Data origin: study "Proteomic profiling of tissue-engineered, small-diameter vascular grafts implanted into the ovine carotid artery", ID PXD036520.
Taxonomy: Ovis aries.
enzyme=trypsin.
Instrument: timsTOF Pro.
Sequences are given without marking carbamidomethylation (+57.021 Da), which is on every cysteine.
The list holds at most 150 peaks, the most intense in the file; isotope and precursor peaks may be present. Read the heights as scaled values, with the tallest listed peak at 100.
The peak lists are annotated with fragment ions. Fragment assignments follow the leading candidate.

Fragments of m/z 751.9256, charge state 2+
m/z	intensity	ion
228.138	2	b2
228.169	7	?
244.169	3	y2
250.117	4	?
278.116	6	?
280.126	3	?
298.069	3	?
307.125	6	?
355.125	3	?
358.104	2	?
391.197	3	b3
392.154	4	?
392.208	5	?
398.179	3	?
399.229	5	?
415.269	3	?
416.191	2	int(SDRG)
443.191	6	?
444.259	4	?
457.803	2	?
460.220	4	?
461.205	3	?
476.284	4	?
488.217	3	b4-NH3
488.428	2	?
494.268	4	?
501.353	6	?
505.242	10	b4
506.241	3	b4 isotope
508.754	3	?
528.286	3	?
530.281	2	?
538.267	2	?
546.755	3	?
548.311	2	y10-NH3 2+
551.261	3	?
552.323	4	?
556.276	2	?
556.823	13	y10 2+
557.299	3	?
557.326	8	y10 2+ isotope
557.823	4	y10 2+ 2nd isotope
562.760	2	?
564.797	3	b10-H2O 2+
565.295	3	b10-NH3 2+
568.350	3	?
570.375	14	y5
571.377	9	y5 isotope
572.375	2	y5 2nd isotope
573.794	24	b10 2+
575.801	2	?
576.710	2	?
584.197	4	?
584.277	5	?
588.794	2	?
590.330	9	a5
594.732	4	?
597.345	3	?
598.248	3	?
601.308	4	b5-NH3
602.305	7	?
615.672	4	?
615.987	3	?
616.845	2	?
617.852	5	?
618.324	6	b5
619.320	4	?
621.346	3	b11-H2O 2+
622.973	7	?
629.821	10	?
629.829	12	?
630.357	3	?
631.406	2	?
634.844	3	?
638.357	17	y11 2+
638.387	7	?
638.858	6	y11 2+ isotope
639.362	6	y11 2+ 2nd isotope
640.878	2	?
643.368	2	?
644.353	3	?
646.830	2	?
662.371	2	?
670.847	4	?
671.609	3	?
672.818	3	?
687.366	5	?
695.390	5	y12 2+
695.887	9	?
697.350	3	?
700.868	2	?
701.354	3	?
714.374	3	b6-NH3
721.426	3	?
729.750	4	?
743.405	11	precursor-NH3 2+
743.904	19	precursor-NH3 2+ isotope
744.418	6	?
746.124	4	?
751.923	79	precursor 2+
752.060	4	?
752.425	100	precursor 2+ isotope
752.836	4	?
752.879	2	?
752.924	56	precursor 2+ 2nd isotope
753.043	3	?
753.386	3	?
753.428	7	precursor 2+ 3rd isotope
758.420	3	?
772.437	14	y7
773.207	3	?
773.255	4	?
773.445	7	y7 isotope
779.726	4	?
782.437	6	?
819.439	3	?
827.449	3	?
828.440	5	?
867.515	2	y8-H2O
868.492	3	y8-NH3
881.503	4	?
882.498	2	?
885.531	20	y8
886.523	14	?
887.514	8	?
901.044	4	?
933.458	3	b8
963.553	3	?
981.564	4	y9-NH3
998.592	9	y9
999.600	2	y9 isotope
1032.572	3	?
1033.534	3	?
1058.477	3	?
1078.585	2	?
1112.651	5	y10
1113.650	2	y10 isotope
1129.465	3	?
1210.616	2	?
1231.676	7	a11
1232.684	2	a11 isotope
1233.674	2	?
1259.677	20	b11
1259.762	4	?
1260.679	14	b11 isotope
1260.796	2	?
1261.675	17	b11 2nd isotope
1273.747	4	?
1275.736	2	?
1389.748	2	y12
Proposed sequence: LNYNLLSDRGLPK [almost certain, 99%]
Mods: none | Chemical formula: C67H111N19O20 | Mass error: +7.6 ppm | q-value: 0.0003 | Measured neutral mass: 1501.837 Da | Residues whose order the peaks leave open: S7-D8, R9-G10, P12-K13